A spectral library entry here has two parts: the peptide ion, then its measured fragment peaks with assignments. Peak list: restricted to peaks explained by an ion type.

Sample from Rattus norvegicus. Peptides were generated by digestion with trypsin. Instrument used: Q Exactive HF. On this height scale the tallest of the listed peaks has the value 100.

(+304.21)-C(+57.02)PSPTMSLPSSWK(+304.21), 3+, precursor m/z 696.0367
157.097|10 "int(PS-CO)" / 159.092|4 "imm W" / 167.081|5 "int(PS-H2O)" / 171.113|5 "int(PT-CO)" / 181.097|6 "int(PT-H2O)"
185.092|8 "int(PS)" / 199.108|7 "int(PT)" / 201.069|2 "int(MS-H2O)" / 219.080|2 "int(MS)" / 254.114|8 "int(PSS-H2O)"
272.124|4 "int(PSS)" / 305.214|4 "whole tag" / 310.690|2 "y2-NH3++" / 417.180|3 "int(SPTM)" / 437.250|3 "a1"
451.320|37 "y1" / 465.245|40 "b1" / 562.297|2 "b2" / 621.335|11 "a3" / 631.319|23 "b3-H2O"
637.399|25 "y2" / 649.330|82 "b3" / 706.421|2 "y3-H2O" / 724.431|25 "y3" / 793.453|3 "y4-H2O"
811.463|25 "y4" / 819.436|5 "a5" / 829.420|29 "b5-H2O" / 847.430|33 "b5" / 890.505|6 "y5-H2O"
908.516|100 "y5" / 950.475|2 "a6" / 960.459|4 "b6-H2O" / 978.470|8 "b6" / 1021.598|2 "y6"
1037.508|4 "a7" / 1047.492|38 "b7-H2O" / 1065.503|23 "b7" / 1150.592|4 "a8" / 1160.575|5 "b8-H2O"
1178.587|8 "b8"
Reliability: 99%

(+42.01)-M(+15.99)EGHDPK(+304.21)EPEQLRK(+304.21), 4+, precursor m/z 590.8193
110.071|23 "imm H" / 190.053|16 "b1" / 305.214|7 "whole tag" / 310.115|6 "int(GHD)" / 439.157|6 "int(EGHD)"
451.320|7 "y1" / 564.205|19 "b5-CH4SO" / 628.203|11 "b5" / 659.405|6 "int(PK(+304.21)E)" / 848.563|6 "y4"
1074.658|32 "y6" / 1203.702|6 "y7" / 1222.602|7 "b8-CH4SO" / 1448.702|9 "b10-CH4SO" / 1733.056|100 "y9"
1848.083|32 "y10" / 1985.141|17 "y11" / 2042.164|18 "y12" / 2154.197|8 "y13-NH3" / 2171.208|15 "y13"
Reliability: 99%

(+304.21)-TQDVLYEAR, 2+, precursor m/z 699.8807
112.087|1 "imm R-NH3" / 136.076|8 "imm Y" / 158.092|4 "y1-NH3" / 175.119|15 "y1" / 229.130|3 "y2-NH3"
246.156|27 "y2" / 305.214|3 "whole tag" / 343.161|1 "int(QDV)" / 358.172|1 "y3-NH3" / 375.198|2 "y3"
406.262|4 "b1" / 521.236|2 "y4-NH3" / 534.320|2 "b2" / 538.262|3 "y4" / 649.348|20 "b3"
651.346|4 "y5" / 690.875|2 "precursor-H2O++" / 720.422|2 "a4" / 748.416|18 "b4" / 750.414|38 "y6"
848.415|2 "y7-NH3" / 861.500|17 "b5" / 865.441|6 "y7" / 993.500|6 "y8" / 1024.564|6 "b6"
1153.605|6 "b7" / 1398.755|100 "precursor"
Reliability: 99%

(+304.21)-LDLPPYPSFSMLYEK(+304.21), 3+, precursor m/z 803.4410
120.081|14 "imm F" / 136.076|8 "imm Y" / 157.097|5 "int(PS-CO)" / 167.081|7 "int(PS-H2O)" / 185.092|8 "int(PS)"
219.079|2 "int(SM)" / 235.107|2 "int(SF)" / 305.214|5 "whole tag" / 314.150|7 "int(PSF-H2O)" / 332.161|4 "int(PSF)"
358.176|4 "int(PPY)" / 418.298|4 "b1" / 419.192|10 "int(PSFS)" / 451.320|30 "y1" / 533.325|34 "b2"
542.260|2 "int(PPYPS)" / 550.233|2 "int(PSFSM)" / 562.352|4 "y2-H2O" / 580.362|31 "y2" / 618.415|5 "a3"
646.409|100 "b3" / 663.317|3 "int(PSFSML)" / 743.422|48 "y3" / 743.462|19 "b4" / 840.515|9 "b5"
856.510|20 "y4" / 975.584|19 "a6" / 987.550|6 "y5" / 1003.578|84 "b6" / 1074.582|8 "y6"
1100.634|2 "b7" / 1169.652|2 "b8-H2O" / 1221.652|2 "y7" / 1405.739|5 "y9" / 1762.906|2 "y12"
Reliability: 99%